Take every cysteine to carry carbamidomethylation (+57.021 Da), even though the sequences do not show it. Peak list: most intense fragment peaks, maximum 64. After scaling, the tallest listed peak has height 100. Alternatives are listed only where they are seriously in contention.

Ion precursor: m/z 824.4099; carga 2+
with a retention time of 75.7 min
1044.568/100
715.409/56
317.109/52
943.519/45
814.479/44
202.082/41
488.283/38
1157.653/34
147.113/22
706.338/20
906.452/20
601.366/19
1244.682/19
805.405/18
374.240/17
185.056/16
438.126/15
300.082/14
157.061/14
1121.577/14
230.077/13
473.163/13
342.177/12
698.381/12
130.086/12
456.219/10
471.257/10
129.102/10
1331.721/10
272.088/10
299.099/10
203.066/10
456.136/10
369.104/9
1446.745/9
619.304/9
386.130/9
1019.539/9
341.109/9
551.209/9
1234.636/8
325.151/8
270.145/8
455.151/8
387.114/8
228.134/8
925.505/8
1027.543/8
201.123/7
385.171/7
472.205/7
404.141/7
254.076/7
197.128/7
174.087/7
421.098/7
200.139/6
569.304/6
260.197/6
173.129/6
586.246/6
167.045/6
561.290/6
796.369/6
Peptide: SNDSSLTEVNLNNIK
Confidence in the match: 99%
Modified residues: none
Calculated monoisotopic mass: 1646.8111 Da
Precursor mass error: -3.6 ppm
Explained intensity: 74%
Source protein: Tropomodulin 2 (tmod2, A0A8C4IL84)
Protein positions: 221-235
Protein's organism: Dicentrarchus labrax
Order taken from the database: S1-N2
Peak identities: 1044.57 -> y(9), 715.41 -> y(6), 317.11 -> b(3), 943.52 -> y(8), 814.48 -> y(7), 202.08 -> b(2), 488.28 -> y(4), 1157.65 -> y(10), 147.11 -> y(1), 601.37 -> y(5), 1244.68 -> y(11), 374.24 -> y(3), 185.06 -> b(2)-NH3, 300.08 -> b(3)-NH3, 230.08 -> int ND, 473.16 -> b(5)-H2O, 342.18 -> int NLN, 698.38 -> y(6)-NH3, 130.09 -> y(1)-NH3, 456.22 -> int NLNN, 471.26 -> y(4)-NH3, 129.10 -> y(1)-H2O, 1331.72 -> y(12), 299.10 -> b(3)-H2O, 203.07 -> int DS, 1446.75 -> y(13), 386.13 -> b(4)-H2O, 387.11 -> b(4)-NH3, 228.13 -> int NL, 925.51 -> y(8)-H2O, 1027.54 -> y(9)-NH3, 201.12 -> int SL, 404.14 -> b(4), 174.09 -> a(2), 200.14 -> int NL-CO, 260.20 -> y(2), 173.13 -> int SL-CO, 586.25 -> b(6)-H2O

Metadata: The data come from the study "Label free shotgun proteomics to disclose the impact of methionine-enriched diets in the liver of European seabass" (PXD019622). The sample material stems from Dicentrarchus labrax. Sample conditions: material: liver; time: 85 days of feeding. The proteins had been digested by trypsin. The spectra were recorded on Q Exactive.